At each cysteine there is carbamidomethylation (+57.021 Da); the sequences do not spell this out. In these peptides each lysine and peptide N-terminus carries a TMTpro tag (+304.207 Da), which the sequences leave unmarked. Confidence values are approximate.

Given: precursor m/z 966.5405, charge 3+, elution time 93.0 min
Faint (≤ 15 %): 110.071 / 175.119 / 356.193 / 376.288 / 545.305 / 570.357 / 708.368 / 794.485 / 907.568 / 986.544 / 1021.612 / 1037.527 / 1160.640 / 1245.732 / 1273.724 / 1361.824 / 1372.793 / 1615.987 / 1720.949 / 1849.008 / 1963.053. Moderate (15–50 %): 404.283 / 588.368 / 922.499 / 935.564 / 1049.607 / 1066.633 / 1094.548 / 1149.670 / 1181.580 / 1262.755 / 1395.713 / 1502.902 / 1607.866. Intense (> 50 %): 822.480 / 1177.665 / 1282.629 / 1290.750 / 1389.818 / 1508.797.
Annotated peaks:
y1: 175.119
y5: 545.305
y6: 708.368
y8: 922.499
y9: 1037.527
y10: 1094.548
y11: 1181.580
y12: 1282.629
y13: 1395.713
y14: 1508.797
y15: 1607.866
y16: 1720.949
y17: 1849.008
y18: 1963.053
b1: 404.283
b3: 588.368
b5: 822.480
b6: 935.564
b7: 1049.607
b8: 1177.665
b9: 1290.750
b10: 1389.818
b11: 1502.902
b12: 1615.987
b3-H2O: 570.357
b8-NH3: 1160.640
b9-NH3: 1273.724
b10-NH3: 1372.793
a1: 376.288
a5: 794.485
a6: 907.568
a7: 1021.612
a8: 1149.670
a9: 1262.755
a10: 1361.824
int. LNQ: 356.193
imm H: 110.071
Candidate: VPSPHLNQLVILTSGDTLYGLAER
Reliability: 0.99
Share of listed intensity explained: 96%
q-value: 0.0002
Residues the ladder does not order: P2-S3, P4-H5, T17-L18, G20-E23

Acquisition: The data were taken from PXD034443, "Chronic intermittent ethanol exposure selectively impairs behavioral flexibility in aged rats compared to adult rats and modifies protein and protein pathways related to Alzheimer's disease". The biological source of the sample is Rattus norvegicus. Conditions of this sample: material: hippocampus; time: young adult (8 weeks old at start); tmt mix: ethanol gavage and water gavage rats; fraction: 11. The peptides result from digestion with trypsin. Measurements were performed with Q Exactive HF as the instrument.